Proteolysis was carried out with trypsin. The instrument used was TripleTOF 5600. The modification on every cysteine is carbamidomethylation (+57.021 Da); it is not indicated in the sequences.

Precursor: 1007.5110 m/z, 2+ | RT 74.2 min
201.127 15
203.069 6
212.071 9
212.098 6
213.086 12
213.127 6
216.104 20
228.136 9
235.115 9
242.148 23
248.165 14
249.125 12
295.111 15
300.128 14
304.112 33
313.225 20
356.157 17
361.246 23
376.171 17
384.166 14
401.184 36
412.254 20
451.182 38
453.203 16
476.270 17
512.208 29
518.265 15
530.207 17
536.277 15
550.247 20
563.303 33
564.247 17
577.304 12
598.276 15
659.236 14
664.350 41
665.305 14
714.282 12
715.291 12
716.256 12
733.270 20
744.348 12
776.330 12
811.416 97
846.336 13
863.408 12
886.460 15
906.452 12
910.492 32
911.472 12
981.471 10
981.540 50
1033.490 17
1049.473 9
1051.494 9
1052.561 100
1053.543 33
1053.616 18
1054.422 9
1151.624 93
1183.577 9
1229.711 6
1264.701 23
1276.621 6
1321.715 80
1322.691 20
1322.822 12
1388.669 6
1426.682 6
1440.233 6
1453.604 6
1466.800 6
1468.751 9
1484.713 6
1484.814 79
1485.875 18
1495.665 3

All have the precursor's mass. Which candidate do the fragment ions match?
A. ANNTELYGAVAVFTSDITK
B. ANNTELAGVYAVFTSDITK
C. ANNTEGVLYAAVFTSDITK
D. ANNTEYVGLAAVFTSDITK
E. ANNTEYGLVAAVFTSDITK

The answer is E, ANNTEYGLVAAVFTSDITK.

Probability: 99%
Annotated peaks: 248.17 y2; 361.25 y3; 476.27 y4; 563.30 y5; 664.35 y6; 811.42 y7; 910.49 y8; 981.54 y9; 1052.56 y10; 1151.62 y11; 1264.70 y12; 1321.72 y13; 1484.81 y14; 300.13 b3; 401.18 b4; 1033.49 b10; 518.27 y10-NH3++; 1466.80 y14-H2O; 906.45 y17-NH3++; 512.21 b5-H2O; 733.27 b7-NH3; 242.15 int VAA; 249.13 int FT; 304.11 int TSD; 451.18 int TEYG